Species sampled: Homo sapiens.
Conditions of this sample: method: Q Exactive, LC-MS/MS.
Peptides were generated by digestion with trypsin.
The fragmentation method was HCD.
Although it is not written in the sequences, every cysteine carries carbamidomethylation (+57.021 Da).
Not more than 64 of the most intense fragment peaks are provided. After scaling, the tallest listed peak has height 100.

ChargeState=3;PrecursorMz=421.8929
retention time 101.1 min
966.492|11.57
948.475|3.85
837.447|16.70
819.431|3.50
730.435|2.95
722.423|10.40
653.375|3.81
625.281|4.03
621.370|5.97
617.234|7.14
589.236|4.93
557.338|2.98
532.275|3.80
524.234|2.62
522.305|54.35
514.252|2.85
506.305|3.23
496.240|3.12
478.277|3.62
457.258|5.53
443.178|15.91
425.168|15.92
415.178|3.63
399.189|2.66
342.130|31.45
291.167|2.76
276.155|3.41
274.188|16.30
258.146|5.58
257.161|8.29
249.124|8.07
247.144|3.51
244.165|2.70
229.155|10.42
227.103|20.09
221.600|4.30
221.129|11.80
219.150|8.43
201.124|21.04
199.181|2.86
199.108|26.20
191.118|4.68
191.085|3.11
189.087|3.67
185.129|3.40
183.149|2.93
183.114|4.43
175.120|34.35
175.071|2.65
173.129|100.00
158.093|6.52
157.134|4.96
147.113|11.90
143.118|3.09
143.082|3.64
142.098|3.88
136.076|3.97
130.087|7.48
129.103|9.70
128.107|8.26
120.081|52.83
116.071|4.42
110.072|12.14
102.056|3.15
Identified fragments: a2 = 173.129 | y4 = 522.305 | imm. F = 120.081 | y1 = 175.120 | internal PED = 342.130 | internal PE-28 = 199.108 | b2 = 201.124 | internal PE = 227.103 | y7 = 837.447 | y2 = 274.188 | internal PEDT = 443.178 | internal TF-28 = 221.129 | y8 = 966.492 | y6 = 722.423 | internal FV-28 = 219.150 | y2-17 = 257.161 | internal TF = 249.124 | y1-17 = 158.093 | y5 = 621.370 | b2-18 = 183.114 | b6-18 = 625.281 | y8-18 = 948.475 | y9(2+) = 532.275 | internal FV = 247.144 | y7-18 = 819.431 | imm. E = 102.056 | b5-18 = 524.234
Call: SIPEDTVTFVR [99%]
Modified residues: none
Calculated mass: 1262.6507 Da
Precursor error: +4.9 ppm
Share of listed intensity explained: 72%
Protein match: Sterol 26-hydroxylase, mitochondrial (CYP27A1, Q02318)